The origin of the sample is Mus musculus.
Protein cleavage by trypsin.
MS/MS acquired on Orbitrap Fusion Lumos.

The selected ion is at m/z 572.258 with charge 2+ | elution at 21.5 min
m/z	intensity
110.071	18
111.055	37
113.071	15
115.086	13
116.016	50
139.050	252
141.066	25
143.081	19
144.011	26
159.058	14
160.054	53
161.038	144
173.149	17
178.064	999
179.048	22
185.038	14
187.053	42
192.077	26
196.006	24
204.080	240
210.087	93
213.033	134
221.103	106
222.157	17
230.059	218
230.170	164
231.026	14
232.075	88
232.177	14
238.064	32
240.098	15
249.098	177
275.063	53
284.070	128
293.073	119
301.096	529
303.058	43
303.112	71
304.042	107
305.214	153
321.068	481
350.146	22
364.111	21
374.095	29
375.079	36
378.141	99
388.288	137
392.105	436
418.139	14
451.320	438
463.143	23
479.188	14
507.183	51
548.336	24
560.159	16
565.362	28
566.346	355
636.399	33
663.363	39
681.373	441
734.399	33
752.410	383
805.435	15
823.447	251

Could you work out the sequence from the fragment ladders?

The precursor has m/z 572.258 and charge 2+, which gives a neutral mass of 1142.501 Da.

Take water plus a proton (19.018) as the start and read the y series from the C-terminus:
y1 451.320: +432.302 = K(+304.21)
y2 566.346: +115.026 = D
y3 681.373: +115.027 = D
y4 752.410: +71.037 = A
y5 823.447: +71.037 = A
Interval from the last y ion to the full peptide (MH+): 320.06 = maybe C(+57.02) + C(+57.02)

From the N-terminus, the b series, with one proton (1.007) as its origin:
b2 321.068: +320.061 = maybe C(+57.02) + C(+57.02)
b3 392.105: +71.037 = A
b4 463.143: +71.038 = A
End of the b ladder to MH+ - H2O: 662.36 = residues left unassigned

Together the steps give <320.061>AADDK(tmtpro), with each open stretch written as its mass.

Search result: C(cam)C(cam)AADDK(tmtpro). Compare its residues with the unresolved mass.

C(cam)C(cam) accounts for the 320.061 gap (calc. 320.061).
Calculated mass 1142.502 Da; observed 1142.501 Da.

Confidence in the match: 99%
Fragment assignments:
115.086: internal AA-CO
143.081: internal AA
204.080: internal C(cam)A-CO
232.075: internal C(cam)A
293.073: a2
303.058: b2-H2O
303.112: internal C(cam)AA
305.214: intact tag
321.068: b2
364.111: a3
374.095: b3-H2O
392.105: b3
418.139: internal C(cam)AAD
451.320: y1
463.143: b4
548.336: y2-H2O
560.159: b5-H2O
566.346: y2
663.363: y3-H2O
681.373: y3
734.399: y4-H2O
752.410: y4
805.435: y5-H2O
823.447: y5